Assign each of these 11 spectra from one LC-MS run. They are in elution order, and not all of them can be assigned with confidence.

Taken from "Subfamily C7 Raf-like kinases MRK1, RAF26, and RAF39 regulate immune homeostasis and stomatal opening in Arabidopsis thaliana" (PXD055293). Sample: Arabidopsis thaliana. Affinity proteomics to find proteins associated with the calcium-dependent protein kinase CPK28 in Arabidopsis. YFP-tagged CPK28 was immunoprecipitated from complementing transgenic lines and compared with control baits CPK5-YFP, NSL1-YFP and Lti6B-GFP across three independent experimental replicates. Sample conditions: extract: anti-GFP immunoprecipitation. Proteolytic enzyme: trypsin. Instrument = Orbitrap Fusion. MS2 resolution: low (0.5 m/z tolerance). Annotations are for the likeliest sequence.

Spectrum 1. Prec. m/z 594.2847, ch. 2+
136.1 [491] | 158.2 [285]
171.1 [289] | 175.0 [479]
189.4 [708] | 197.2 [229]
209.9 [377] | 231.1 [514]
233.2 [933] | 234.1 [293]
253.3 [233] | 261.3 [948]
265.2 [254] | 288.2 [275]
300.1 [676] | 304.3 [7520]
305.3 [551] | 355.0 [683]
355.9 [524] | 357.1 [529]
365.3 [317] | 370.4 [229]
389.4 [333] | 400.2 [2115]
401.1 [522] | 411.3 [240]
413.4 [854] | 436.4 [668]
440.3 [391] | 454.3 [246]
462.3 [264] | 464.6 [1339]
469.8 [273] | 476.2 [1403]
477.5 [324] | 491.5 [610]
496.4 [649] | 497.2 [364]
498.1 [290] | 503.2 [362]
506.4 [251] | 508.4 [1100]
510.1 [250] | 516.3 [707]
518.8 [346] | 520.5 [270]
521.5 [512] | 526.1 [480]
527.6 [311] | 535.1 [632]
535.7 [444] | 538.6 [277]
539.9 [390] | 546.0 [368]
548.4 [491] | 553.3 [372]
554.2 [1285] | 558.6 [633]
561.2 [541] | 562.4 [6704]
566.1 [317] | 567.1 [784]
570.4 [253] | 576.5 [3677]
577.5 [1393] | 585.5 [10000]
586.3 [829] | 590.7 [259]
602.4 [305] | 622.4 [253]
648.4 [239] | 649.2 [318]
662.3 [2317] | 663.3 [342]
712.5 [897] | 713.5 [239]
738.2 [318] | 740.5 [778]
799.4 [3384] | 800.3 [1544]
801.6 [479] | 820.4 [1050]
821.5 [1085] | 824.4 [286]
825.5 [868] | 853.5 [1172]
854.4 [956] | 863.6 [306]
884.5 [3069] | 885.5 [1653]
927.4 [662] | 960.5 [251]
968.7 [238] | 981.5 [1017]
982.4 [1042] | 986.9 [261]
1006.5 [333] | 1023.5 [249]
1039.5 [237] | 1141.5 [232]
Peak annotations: 304.3 = y2 +ER | 476.2 = y4 +GD | 662.3 = y5 +W | 799.4 = y6 +H | 400.2 = y6^2 | 927.4 = y7 +K | 464.6 = y7^2 | 261.3 = b2 +M[Oxidation]L | 389.4 = b3 +K | 712.5 = b5 +HW | 884.5 = b7 +GD | 158.2 = y1-NH3 | 508.4 = b4-H2O | 233.2 = a2 | 585.5 = parent-H2O^2 | 663.3 = y5 iso1 | 713.5 = b5 iso1 | 800.3 = y6 iso1 | 885.5 = b7 iso1
Top candidate: M[Oxidation]LKHWGDER (prob. 98%)
Elemental formula: C51H78N16O15S
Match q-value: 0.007
Organism: Arabidopsis thaliana

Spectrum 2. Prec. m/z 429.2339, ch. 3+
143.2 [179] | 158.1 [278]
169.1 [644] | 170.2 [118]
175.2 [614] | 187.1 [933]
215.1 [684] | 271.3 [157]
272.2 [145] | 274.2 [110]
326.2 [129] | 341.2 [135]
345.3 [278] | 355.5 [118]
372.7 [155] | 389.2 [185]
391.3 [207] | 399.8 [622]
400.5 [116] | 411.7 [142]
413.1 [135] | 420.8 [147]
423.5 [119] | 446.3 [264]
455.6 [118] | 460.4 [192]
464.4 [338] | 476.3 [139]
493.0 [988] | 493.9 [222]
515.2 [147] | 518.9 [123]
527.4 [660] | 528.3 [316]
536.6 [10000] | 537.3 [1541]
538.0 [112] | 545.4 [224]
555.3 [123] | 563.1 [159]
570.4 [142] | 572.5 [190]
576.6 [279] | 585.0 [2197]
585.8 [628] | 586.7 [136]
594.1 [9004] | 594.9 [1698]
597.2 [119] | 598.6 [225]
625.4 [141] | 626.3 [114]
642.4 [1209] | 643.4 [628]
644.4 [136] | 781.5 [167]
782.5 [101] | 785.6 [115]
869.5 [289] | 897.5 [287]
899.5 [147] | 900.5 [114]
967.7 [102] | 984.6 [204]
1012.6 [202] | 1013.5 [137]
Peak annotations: 175.2 = y1 +R | 345.3 = y3 +GL | 446.3 = y4 +T | 545.4 = y5 +V | 642.4 = y6 +P | 399.8 = y7^2 +R | 464.4 = y8^2 +E | 984.6 = y9 +G | 493.0 = y9^2 | 536.6 = y10^2 +S | 594.1 = y11^2 +D | 215.1 = b2 +VD | 158.1 = y1-NH3 | 585.0 = y11-H2O^2 | 187.1 = a2 | 643.4 = y6 iso1
Top candidate: VDSGERPVTGLR (prob. 99%)
Elemental formula: C53H92N18O19
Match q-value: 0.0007

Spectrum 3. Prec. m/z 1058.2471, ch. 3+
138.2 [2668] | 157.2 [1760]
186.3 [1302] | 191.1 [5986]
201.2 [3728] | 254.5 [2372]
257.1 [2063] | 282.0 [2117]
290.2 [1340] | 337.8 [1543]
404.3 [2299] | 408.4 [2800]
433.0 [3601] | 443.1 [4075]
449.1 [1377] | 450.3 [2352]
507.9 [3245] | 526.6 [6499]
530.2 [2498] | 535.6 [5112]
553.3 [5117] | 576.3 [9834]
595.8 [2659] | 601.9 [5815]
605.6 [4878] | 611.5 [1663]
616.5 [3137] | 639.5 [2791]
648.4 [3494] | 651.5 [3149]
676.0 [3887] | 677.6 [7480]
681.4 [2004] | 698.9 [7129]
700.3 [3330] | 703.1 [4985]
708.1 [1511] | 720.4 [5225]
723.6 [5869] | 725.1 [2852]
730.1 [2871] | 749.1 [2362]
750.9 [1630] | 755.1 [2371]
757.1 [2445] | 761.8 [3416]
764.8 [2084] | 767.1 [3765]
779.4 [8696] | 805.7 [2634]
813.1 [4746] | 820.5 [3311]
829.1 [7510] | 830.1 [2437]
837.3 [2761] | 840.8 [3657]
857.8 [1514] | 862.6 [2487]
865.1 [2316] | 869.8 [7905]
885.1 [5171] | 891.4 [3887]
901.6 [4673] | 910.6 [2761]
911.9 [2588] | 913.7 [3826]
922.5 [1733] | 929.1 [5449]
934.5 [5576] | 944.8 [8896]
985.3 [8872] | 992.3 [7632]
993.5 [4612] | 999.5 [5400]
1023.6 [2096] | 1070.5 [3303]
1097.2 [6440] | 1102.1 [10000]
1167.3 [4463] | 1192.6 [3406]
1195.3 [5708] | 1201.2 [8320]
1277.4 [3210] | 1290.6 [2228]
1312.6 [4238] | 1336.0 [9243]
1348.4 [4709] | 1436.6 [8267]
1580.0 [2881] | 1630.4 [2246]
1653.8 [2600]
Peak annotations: none made
Top candidate: no peptide assigned

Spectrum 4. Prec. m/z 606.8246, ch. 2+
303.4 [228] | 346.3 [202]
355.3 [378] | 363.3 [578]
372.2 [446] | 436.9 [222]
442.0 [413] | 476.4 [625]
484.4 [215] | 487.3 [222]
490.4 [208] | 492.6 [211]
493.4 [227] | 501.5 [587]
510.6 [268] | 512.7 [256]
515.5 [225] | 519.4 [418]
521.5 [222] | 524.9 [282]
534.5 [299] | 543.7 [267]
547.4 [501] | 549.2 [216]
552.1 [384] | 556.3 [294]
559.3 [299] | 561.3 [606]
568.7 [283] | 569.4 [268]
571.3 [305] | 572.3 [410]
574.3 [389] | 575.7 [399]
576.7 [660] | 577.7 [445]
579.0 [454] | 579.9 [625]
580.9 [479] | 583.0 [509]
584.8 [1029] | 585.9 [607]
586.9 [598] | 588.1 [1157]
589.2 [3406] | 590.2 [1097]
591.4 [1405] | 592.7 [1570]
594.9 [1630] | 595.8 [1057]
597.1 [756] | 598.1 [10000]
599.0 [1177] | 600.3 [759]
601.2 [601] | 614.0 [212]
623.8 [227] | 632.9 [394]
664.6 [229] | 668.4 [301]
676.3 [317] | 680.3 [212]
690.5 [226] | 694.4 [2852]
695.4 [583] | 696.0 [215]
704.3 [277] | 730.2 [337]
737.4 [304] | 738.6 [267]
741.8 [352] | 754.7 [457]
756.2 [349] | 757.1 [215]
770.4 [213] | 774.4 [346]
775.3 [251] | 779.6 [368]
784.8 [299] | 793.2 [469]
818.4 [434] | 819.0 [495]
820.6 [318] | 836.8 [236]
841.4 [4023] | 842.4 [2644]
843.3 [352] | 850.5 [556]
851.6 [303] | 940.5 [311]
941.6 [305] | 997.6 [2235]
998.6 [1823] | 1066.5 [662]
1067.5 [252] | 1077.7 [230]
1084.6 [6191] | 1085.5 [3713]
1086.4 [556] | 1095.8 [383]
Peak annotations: 363.3 = y3 +STR | 476.4 = y4 +I | 694.4 = y6 +SM | 841.4 = y7 +F | 940.5 = y8 +V | 997.6 = y9 +G | 1084.6 = y10 +S | 372.2 = b4 | 519.4 = b5 +F | 737.4 = b7 +SM | 850.5 = b8 +I | 346.3 = y3-NH3 | 355.3 = b4-NH3 | 598.1 = parent-H2O^2 | 695.4 = y6 iso1 | 842.4 = y7 iso1 | 851.6 = b8 iso1 | 1085.5 = y10 iso1
Top candidate: KSGVFSMISTR (prob. 99%)
Elemental formula: C52H89N15O16S
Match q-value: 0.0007

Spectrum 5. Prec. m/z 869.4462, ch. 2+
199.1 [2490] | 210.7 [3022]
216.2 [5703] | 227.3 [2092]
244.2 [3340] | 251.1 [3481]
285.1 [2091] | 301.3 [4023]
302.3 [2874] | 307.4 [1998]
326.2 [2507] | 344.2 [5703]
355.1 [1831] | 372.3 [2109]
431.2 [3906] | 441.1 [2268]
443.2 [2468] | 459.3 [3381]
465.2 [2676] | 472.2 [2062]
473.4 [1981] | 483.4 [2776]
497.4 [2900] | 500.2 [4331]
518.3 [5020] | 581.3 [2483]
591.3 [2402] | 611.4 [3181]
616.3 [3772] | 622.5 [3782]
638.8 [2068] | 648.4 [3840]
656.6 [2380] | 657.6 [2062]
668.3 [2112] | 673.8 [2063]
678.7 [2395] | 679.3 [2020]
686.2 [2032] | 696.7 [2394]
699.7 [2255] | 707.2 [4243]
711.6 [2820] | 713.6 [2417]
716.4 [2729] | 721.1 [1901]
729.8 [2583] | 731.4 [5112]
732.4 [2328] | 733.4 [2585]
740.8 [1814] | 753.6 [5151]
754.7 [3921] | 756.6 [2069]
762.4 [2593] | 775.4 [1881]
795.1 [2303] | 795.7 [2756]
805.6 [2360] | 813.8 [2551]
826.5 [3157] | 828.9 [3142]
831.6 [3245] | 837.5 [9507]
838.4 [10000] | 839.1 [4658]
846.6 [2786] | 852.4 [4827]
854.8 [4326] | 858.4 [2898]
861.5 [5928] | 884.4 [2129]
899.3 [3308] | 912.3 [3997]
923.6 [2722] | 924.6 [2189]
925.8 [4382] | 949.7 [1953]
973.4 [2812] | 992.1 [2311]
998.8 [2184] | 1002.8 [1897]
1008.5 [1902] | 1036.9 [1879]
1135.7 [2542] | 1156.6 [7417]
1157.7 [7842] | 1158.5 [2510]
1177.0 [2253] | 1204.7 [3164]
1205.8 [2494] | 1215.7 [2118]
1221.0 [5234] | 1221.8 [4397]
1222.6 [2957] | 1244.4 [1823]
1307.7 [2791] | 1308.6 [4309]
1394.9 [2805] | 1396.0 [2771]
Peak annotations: 244.2 = y2 +PK | 301.3 = y3 +G | 648.4 = y6 +SLM[Oxidation] | 923.6 = y8 +QF | 1307.7 = y12 | 1394.9 = y13 +S | 216.2 = b2 +SK | 344.2 = b3 +Q | 431.2 = b4 +S | 518.3 = b5 +S | 199.1 = b2-NH3 | 326.2 = b3-H2O | 1396.0 = y13 iso1
Top candidate: SKQSSPSLQFSLM[Oxidation]GPK (prob. 99%)
Elemental formula: C75H124N20O25S
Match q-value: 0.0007

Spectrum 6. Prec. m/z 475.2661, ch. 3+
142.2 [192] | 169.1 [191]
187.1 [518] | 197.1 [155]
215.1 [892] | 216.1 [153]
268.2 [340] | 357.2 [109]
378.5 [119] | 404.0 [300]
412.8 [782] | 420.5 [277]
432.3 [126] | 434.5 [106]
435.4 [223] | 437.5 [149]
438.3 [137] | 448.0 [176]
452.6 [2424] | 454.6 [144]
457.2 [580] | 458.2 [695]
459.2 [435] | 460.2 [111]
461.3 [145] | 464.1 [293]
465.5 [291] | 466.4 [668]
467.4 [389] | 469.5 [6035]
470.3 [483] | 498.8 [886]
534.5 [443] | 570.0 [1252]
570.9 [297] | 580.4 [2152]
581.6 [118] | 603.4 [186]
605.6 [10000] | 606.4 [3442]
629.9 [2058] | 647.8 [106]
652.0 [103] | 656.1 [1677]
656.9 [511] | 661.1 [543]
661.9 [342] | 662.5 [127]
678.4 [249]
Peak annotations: 534.5 = y9^2 | 570.0 = y10^2 +A | 605.6 = y11^2 +A | 656.1 = y12^2 +T | 215.1 = b2 +LT | 268.2 = b3-H2O | 187.1 = a2 | 469.5 = parent-H2O^3
Top candidate: LTAAQALSHAWVR (prob. 99%)
Elemental formula: C64H102N20O17
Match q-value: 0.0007

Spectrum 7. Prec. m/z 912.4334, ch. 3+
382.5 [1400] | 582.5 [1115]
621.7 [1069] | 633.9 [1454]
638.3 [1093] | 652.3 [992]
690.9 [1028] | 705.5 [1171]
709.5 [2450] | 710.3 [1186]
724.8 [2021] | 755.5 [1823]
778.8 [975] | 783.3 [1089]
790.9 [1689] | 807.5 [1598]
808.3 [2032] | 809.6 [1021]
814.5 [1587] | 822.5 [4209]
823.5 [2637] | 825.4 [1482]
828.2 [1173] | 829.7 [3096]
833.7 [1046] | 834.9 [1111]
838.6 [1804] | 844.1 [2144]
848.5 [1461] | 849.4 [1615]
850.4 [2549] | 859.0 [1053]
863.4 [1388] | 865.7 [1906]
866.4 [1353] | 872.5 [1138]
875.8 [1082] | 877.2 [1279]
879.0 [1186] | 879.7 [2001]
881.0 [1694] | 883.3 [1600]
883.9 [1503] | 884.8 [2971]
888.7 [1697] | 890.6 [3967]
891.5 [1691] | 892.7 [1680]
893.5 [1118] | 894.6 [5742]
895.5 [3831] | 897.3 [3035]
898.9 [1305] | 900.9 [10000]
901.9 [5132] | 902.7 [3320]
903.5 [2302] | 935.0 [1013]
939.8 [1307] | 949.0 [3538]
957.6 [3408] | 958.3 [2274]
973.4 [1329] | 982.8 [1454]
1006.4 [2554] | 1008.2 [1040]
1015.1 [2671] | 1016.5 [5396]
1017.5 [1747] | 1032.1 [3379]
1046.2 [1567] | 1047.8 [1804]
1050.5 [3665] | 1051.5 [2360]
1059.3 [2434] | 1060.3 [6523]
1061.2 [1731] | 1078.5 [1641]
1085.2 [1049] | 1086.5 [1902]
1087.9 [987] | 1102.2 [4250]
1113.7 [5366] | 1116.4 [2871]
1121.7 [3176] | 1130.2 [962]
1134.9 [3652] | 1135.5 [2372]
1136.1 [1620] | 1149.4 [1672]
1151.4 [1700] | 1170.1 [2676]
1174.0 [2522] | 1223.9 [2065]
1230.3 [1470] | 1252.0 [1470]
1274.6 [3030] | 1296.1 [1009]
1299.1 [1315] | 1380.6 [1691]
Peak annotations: 638.3 = y5 | 709.5 = y6 +A | 822.5 = y7 +I | 1050.5 = y9 +DI | 1121.7 = y10 +A | 814.5 = y15^2 | 1116.4 = y21^2 | 1223.9 = y23^2 +TN | 1274.6 = y24^2 +T | 705.5 = b7 | 900.9 = b18^2 | 957.6 = b19^2 +I | 1113.7 = b22^2 +IAQ | 710.3 = y6 iso1 | 823.5 = y7 iso1 | 1051.5 = y9 iso1
Top candidate: TSTTNLSSNSDHSPNAADIIAQEFSK (prob. 99%)
Elemental formula: C113H179N33O46
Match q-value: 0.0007

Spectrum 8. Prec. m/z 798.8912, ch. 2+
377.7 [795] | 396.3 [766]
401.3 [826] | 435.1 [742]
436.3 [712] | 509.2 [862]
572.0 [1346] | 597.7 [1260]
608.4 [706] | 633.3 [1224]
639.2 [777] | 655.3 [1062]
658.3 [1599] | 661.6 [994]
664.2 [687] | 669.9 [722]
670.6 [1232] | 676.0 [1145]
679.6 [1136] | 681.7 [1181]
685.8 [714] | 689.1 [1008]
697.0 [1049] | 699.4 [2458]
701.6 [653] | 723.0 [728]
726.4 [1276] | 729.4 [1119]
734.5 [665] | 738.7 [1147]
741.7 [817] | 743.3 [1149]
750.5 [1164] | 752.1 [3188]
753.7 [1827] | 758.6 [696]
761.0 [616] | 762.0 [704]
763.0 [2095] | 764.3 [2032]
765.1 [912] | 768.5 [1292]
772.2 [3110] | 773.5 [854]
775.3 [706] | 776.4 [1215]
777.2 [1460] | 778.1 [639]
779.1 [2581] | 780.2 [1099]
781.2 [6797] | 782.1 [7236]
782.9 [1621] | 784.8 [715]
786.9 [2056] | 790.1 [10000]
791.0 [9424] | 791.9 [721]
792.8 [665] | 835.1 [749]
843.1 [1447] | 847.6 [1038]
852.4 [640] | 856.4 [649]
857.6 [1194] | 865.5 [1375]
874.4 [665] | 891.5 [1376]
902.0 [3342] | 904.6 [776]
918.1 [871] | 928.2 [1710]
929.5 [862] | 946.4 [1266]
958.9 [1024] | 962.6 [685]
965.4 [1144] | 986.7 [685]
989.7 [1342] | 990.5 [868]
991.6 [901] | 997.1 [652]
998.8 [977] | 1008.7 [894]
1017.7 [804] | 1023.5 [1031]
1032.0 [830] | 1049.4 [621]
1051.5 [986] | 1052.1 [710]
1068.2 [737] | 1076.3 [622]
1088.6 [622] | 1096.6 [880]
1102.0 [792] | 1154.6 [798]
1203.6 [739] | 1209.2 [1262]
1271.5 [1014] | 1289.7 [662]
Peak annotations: 847.6 = y6 | 989.7 = y8 +AA | 1088.6 = y9 +V | 669.9 = y11^2 +HL | 734.5 = y12^2 +E | 396.3 = b3 +EEH | 509.2 = b4 +L | 608.4 = b5 +V | 750.5 = b7 +AA | 790.1 = parent-H2O^2 | 990.5 = y8 iso1
Top candidate: EEHLVAAFQYFDK (prob. 90%)
Elemental formula: C75H105N17O22
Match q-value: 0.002

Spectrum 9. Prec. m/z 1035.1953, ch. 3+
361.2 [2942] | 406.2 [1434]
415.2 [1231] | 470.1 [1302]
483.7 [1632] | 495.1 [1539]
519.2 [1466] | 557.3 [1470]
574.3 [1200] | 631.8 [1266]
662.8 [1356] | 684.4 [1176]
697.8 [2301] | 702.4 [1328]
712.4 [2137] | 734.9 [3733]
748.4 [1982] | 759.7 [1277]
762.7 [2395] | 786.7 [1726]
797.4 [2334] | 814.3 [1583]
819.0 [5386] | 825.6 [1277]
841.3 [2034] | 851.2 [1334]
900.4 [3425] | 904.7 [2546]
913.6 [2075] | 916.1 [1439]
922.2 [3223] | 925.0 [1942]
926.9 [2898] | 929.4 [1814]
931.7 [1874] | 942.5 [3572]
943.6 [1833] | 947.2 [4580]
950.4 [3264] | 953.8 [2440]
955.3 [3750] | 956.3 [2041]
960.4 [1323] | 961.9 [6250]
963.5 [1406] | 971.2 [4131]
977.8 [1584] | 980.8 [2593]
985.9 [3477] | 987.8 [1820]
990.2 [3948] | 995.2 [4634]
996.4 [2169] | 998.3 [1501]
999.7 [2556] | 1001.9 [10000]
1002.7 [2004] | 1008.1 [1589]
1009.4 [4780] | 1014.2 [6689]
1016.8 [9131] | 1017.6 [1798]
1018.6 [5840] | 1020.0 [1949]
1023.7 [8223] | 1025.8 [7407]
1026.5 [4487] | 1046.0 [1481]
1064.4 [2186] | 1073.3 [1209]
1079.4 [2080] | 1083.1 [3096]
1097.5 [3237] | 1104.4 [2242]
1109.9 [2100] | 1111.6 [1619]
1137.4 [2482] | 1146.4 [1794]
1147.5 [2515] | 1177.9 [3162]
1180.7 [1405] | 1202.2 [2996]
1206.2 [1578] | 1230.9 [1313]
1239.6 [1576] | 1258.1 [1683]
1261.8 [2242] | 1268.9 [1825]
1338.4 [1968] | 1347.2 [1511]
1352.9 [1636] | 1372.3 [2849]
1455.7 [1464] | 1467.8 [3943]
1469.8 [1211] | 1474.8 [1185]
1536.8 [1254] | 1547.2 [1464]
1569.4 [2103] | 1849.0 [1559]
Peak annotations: 361.2 = y3 +SVR | 684.4 = y6 +SHV | 797.4 = y7 +L | 1467.8 = y13 | 926.9 = y17^2 | 1097.5 = y21^2 | 1146.4 = y22^2 +P | 950.4 = y27^3 | 819.0 = b16^2 | 1849.0 = b18 +PD | 925.0 = b18^2 | 1104.4 = b21^2 +M[Oxidation]PD | 1372.3 = b26^2 | 1064.4 = b10-H2O | 916.1 = b18-H2O^2
Top candidate: VRGEEEIPDGAVAVLTPDM[Oxidation]PDVLSHVSVR (prob. 98%)
Elemental formula: C133H219N37O46S
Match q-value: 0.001

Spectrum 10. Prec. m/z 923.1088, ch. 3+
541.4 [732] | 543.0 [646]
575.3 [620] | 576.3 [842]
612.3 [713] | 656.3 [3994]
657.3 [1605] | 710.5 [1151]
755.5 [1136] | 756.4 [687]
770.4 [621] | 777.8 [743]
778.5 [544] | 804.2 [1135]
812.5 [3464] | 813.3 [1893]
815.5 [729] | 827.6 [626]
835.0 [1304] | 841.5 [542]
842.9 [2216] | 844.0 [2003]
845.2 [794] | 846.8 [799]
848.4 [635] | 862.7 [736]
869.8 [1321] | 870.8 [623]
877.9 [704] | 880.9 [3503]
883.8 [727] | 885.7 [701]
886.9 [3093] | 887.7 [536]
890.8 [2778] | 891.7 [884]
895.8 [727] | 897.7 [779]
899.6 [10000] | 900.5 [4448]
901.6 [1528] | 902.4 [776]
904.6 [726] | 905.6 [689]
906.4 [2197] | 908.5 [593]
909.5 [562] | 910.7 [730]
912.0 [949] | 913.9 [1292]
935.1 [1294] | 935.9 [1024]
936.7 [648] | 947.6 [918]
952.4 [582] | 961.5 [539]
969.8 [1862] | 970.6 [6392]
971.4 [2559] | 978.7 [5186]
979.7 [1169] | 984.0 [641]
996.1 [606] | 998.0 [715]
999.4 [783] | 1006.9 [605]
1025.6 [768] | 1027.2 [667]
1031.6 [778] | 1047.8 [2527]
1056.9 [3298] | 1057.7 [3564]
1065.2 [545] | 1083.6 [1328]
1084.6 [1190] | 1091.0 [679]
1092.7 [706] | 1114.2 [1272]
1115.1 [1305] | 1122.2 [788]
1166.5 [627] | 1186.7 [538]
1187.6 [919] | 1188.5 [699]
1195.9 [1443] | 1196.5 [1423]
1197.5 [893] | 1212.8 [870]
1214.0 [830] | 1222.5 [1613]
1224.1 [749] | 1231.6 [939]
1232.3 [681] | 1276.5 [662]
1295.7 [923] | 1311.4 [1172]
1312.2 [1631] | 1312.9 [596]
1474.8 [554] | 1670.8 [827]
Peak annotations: 541.4 = y4 | 656.3 = y5 +D | 755.5 = y6 +V | 812.5 = y7 +G | 970.6 = y9 +AS | 1083.6 = y10 +I | 1212.8 = y11 +E | 612.3 = b6 | 778.5 = b14^2 | 842.9 = b15^2 +E | 935.1 = b17^2 +IA | 978.7 = b18^2 +S | 1056.9 = b20^2 +GV | 1114.2 = b21^2 +D | 1195.9 = b22^2 +Y | 1231.6 = b23^2 +A | 890.8 = b16-H2O^2 | 969.8 = b18-H2O^2 | 1047.8 = b20-H2O^2 | 899.6 = y8 or b16^2 | 1311.4 = b24^2 or y24-H2O^2 | 657.3 = y5 iso1 | 756.4 = y6 iso1 | 813.3 = y7 iso1
Top candidate: KLGQGQFGTTYLC[Carbamidomethyl]TEIASGVDYAC[Carbamidomethyl]K (prob. 99%)
Elemental formula: C120H187N31O40S2
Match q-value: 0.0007

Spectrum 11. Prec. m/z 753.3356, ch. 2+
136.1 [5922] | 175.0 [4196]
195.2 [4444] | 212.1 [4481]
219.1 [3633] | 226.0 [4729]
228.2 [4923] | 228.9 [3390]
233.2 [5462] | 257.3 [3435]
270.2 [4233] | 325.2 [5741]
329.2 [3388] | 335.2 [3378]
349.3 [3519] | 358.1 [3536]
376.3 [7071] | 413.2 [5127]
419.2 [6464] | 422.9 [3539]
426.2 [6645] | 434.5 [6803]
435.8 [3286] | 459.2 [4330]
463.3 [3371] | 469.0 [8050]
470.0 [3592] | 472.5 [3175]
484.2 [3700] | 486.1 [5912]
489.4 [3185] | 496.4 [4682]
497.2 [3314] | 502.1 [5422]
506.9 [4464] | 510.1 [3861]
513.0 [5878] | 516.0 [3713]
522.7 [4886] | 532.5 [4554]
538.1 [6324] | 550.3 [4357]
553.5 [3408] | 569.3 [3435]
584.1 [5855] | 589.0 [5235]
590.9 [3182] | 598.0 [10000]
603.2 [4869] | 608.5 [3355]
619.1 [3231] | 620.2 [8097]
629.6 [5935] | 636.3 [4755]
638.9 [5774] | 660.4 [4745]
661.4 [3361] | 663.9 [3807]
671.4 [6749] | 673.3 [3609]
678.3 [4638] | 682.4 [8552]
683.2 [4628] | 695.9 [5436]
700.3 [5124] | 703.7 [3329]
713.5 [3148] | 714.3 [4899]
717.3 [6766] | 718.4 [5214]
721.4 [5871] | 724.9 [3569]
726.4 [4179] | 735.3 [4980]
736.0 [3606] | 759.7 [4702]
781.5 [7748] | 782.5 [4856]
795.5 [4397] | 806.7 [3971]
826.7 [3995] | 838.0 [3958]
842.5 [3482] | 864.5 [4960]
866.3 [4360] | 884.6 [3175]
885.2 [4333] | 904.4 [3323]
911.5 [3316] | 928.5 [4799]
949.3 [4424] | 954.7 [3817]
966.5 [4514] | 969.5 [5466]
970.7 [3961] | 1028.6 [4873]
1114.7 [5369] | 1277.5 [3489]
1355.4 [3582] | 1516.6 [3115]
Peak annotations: 682.4 = y5 | 781.5 = y6 +V | 928.5 = y7 +F | 1114.7 = y9 +GE | 1277.5 = y10 +Y | 257.3 = y2-H2O | 136.1 = imm. Y | 683.2 = y5 iso1 | 782.5 = y6 iso1
Top candidate: IDYGEFVEMM[Oxidation]QK (prob. 50%); IDYGEFVEM[Oxidation]MQK (prob. 40%)
The doubt is over which residue is modified.